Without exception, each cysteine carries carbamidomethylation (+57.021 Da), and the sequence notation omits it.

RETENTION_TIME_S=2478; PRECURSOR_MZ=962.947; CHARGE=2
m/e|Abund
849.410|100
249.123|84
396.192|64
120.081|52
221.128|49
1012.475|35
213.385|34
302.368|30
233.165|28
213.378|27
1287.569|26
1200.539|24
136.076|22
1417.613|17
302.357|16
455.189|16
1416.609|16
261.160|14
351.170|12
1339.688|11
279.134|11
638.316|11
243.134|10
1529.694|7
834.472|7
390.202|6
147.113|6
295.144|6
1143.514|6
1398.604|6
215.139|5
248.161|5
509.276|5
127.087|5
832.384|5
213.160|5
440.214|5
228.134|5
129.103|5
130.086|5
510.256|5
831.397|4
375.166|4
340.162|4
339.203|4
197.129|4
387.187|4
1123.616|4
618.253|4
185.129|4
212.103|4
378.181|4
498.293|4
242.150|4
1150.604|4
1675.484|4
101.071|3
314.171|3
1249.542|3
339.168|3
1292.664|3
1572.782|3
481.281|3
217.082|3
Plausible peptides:
1) TFFIESGMYPNQDFTK (0.99)
Formula: C89H125N19O27S
Bond coverage: 12 of 15
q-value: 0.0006
Residues the ladder does not order: T1-F2, P10-N11, D13-F14
Identified fragments: 147.113 y1 | 248.161 y2 | 510.256 y4 | 849.410 y7 | 1012.475 y8 | 1143.514 y9 | 1200.539 y10 | 1416.609 y12 | 1529.694 y13 | 249.123 b2 | 396.192 b3 | 509.276 b4 | 638.316 b5 | 1287.569 b11 | 129.103 y1-H2O | 130.086 y1-NH3 | 831.397 y7-H2O | 832.384 y7-NH3 | 378.181 b3-H2O | 1398.604 b12-NH3 | 221.128 a2 | 481.281 a4 | 212.103 PN internal | 215.139 IE-CO internal | 217.082 ES internal | 233.165 FI-CO internal | 243.134 IE internal | 261.160 FI internal | 295.144 FF internal | 340.162 PNQ internal | 375.166 YPN internal | 387.187 IESG internal | 390.202 FIE internal | 455.189 PNQD internal | 101.071 imm. Q | 120.081 imm. F | 136.076 imm. Y | 1417.613 y12 iso1

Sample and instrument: The material is from Legionella pneumophila. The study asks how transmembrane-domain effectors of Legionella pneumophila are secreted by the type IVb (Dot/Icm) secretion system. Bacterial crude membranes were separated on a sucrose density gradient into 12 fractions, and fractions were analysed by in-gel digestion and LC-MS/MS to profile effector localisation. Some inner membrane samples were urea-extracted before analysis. Protease for the digest: trypsin. Spectra were acquired by HCD fragmentation; the instrument was Q Exactive.